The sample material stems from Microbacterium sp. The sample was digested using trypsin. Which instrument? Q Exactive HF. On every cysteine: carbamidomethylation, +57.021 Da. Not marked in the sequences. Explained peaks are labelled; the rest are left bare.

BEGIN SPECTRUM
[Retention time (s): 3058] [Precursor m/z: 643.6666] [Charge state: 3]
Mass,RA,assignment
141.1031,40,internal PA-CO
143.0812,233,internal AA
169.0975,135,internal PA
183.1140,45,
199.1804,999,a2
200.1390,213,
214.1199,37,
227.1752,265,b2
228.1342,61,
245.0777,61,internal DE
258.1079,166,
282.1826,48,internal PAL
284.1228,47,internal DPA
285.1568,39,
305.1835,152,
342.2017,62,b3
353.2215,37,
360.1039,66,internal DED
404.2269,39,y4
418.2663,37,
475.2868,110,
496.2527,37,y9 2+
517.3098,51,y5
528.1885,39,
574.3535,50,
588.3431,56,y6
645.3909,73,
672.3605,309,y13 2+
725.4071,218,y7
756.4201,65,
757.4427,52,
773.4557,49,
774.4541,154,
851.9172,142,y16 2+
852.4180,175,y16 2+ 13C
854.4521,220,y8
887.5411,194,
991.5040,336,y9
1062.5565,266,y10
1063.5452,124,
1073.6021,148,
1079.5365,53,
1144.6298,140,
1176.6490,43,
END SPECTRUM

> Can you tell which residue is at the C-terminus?
That is arginine (R).

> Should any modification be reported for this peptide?
Modifications to report: none.

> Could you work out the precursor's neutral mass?
1927.978 Da, i.e. (m/z − 1.00728) × 3.

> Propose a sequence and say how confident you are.
LIDEDPALAHEHALAASR
Confidence: high, 99%